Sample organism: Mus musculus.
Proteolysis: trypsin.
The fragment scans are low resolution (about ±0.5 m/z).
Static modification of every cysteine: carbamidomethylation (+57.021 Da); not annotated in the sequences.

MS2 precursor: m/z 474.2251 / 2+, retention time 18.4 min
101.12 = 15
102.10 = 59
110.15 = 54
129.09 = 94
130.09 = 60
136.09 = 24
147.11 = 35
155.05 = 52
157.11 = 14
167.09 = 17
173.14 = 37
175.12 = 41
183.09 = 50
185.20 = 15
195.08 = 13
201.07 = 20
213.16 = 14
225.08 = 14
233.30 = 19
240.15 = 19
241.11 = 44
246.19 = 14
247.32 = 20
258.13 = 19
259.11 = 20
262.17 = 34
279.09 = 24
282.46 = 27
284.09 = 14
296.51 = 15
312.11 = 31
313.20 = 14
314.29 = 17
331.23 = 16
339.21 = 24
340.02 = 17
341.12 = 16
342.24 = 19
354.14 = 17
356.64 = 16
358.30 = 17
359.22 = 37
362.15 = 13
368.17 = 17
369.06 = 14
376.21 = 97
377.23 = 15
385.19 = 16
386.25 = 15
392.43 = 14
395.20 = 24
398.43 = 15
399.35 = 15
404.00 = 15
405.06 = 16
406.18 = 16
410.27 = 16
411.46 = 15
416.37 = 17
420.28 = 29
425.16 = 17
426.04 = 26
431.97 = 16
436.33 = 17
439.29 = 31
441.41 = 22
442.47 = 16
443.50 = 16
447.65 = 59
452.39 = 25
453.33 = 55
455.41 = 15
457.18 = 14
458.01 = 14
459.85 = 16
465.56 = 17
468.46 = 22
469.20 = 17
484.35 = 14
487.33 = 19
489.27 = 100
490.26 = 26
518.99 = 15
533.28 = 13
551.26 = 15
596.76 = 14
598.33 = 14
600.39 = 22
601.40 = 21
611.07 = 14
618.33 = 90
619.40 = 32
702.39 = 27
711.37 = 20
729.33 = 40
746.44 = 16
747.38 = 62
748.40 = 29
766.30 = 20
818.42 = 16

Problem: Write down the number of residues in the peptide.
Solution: 8 residues long.

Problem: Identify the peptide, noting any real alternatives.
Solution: EAEELNSR - almost certain

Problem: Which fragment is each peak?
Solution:
a1 102.10
y1-H2O 157.11
a2 173.14
y1 175.12
b2-H2O 183.09
b2 201.07
y2 262.17
b3-H2O 312.11
y3 376.21
y3 iso1 377.23
y4 489.27
y4 iso1 490.26
y5 618.33
y5 iso1 619.40
y6 747.38
y6 iso1 748.40
y7 818.42